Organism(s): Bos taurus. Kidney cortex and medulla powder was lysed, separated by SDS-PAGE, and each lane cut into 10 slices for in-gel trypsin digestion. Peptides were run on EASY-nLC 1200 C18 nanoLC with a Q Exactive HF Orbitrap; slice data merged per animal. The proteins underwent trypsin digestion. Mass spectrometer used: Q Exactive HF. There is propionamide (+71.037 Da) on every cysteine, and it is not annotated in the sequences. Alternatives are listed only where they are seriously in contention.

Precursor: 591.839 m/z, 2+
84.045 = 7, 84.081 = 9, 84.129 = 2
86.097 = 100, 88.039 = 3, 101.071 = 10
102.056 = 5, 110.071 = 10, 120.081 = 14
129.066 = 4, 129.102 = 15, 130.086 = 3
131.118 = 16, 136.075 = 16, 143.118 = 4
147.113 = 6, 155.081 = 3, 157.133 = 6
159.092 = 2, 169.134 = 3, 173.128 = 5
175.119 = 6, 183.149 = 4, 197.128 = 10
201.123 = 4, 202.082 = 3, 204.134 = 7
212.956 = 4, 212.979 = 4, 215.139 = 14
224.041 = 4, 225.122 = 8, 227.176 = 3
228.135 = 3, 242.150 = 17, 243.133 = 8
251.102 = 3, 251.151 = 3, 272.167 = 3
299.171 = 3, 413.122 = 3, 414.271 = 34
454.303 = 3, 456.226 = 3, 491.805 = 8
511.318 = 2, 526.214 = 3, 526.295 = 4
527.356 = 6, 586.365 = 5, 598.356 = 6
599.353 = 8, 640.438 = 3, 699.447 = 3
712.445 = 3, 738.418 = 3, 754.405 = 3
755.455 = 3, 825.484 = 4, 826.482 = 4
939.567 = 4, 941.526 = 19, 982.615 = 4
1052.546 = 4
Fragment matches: immonium E-H2O = 84.05, immonium K-NH3 = 84.08, immonium L/I = 86.10, immonium D = 88.04, immonium Q = 101.07, immonium E = 102.06, y1-H2O = 129.10, y1-NH3 = 130.09, y1 = 147.11, y2 = 204.13, b2-NH3 = 225.12, int IL = 227.18, b2 = 242.15, b3 = 299.17, y4 = 414.27, b5-NH3 = 526.21, y10-H2O++ = 526.30, y5 = 527.36, y6 = 640.44, y9 = 941.53
Best hit: LQGEDILPLGK (confidence 99%)
PTMs: none | Molecular formula: C53H91N13O17 | Monoisotopic mass: 1181.6656 Da | Organism: Bos taurus | Precursor neutral mass: 1181.663 Da